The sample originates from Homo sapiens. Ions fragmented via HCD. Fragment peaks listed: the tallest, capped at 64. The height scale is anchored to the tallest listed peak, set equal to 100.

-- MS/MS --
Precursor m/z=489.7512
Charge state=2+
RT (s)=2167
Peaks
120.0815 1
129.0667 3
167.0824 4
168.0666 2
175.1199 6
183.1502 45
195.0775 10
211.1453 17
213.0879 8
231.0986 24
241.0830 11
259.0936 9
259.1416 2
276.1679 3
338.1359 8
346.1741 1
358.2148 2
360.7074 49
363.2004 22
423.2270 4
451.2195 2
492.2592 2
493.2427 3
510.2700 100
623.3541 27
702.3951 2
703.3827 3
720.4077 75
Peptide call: EQ[Deamidated]PIFSTR (confidence 0.99)
Elemental formula: C43H67N11O15; Mass error: +6.2 ppm; Backbone bonds with an ion: 6 of 7; Order taken from the database: E1-Q2
Marked peaks: 510.2700 y4, 720.4077 y6, 360.7074 y6++, 183.1502 internal PI-CO, 623.3541 y5, 231.0986 a2, 363.2004 y3, 211.1453 internal PI, 241.0830 b2-H2O, 259.0936 b2, 338.1359 b3-H2O, 175.1199 y1, 493.2427 y4-NH3, 276.1679 y2, 703.3827 y6-NH3, 451.2195 b4-H2O, 492.2592 y4-H2O, 358.2148 internal PIF, 259.1416 y2-NH3, 702.3951 y6-H2O, 346.1741 y3-NH3, 120.0815 imm F